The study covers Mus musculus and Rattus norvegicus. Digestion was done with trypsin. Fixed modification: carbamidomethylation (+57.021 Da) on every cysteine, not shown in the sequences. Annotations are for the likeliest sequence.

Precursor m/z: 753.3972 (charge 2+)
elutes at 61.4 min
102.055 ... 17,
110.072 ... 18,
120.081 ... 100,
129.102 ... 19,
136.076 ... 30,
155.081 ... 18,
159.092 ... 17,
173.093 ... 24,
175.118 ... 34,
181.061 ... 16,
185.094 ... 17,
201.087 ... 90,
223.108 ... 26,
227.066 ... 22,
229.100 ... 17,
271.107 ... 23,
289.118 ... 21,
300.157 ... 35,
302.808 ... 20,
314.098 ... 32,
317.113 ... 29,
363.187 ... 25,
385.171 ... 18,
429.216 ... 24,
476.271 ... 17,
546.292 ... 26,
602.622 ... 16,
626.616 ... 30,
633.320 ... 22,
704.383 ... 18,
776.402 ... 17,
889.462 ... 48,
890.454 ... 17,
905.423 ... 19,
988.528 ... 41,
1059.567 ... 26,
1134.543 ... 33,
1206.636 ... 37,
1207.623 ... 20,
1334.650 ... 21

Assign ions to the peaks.
y(3) +SEK (363.19); y(4) +I (476.27); y(6) +LD (704.38); y(8) +NA (889.46); y(9) +V (988.53); y(10) +A (1059.57); y(11) +F (1206.64); b(2) +EA (201.09); b(3) +V (300.16); y(1)-18 (129.10); b(4)-18 (429.22); a(1) (102.06); a(2) (173.09); imm(F) (120.08)

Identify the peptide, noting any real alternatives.
EAVFAVNALDISEK - near certain, 99%

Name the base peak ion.
m/z 120.081 = imm(F); the immonium ion of phenylalanine.

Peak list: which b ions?
b2 and b3.

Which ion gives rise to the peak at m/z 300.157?
m/z 300.157 represents b(3), namely the first 3 residues (EAV), charge 1+.

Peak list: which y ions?
y3, y4, y6, y8, y9, y10 and y11.